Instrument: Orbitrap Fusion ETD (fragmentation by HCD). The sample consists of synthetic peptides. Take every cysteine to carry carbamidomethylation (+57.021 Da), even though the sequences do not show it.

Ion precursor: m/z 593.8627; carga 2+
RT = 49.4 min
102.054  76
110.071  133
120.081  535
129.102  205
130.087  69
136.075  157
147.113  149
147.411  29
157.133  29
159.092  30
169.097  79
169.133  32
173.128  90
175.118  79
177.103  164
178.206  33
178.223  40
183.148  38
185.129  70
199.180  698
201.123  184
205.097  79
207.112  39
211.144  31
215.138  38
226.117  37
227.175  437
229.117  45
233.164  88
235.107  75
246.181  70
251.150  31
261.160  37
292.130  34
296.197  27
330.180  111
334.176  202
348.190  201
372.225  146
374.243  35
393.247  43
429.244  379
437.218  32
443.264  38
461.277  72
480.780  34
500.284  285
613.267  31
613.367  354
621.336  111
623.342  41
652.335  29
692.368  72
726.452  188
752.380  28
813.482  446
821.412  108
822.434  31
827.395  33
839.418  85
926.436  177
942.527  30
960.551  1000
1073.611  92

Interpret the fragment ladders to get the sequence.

With m/z 593.8627 and charge 2+, the precursor has a neutral mass of 1185.711 Da.

y series, read from the C-terminus, starting from water plus a proton (19.018):
y1 147.113: +128.095 = K
y3 372.225: +225.112 = possibly P + Q
y4 429.244: +57.019 = G
y5 500.284: +71.040 = A
y6 613.367: +113.083 = L/I
y7 726.452: +113.085 = L/I
y8 813.482: +87.030 = S
y9 960.551: +147.069 = F
From the end of the y ladder to the whole peptide (MH+): 226.17 = a mass that would fit L/I + L/I

Reading the b ions from the N-terminus, with a proton (1.007) as the start:
b2 227.175: +226.168 = a mass that would fit L/I + L/I
b3 374.243: +147.068 = F
b4 461.277: +87.034 = S

What the steps support is (226.168 Da)FSLLAG(225.112 Da)K; they leave the rest open. Mass does not tell L from I, so L stands for either.

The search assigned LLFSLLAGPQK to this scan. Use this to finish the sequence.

LL weighs 226.168, for the gap of 226.168.
PQ weighs 225.111, for the gap of 225.112.
Total: 1185.712 Da calculated, 1185.711 Da from the precursor.

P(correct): 99%
Fragment matches:
960.551,y_9
199.180,a_2
120.081,F immonium
813.482,y_8
227.175,b_2
429.244,y_4
613.367,y_6
500.284,y_5
129.102,y_1-H2O
348.190,int. LFS
726.452,y_7
201.123,int. SL
147.113,y_1
372.225,y_3
330.180,int. LFS-H2O
173.128,int. SL-CO
233.164,int. LF-CO
235.107,int. FS
461.277,b_4
185.129,int. LA
130.087,y_1-NH3
207.112,int. FS-CO
443.264,b_4-H2O
226.117,int. PQ
261.160,int. LF
374.243,b_3
480.780,y_9^2
157.133,int. LA-CO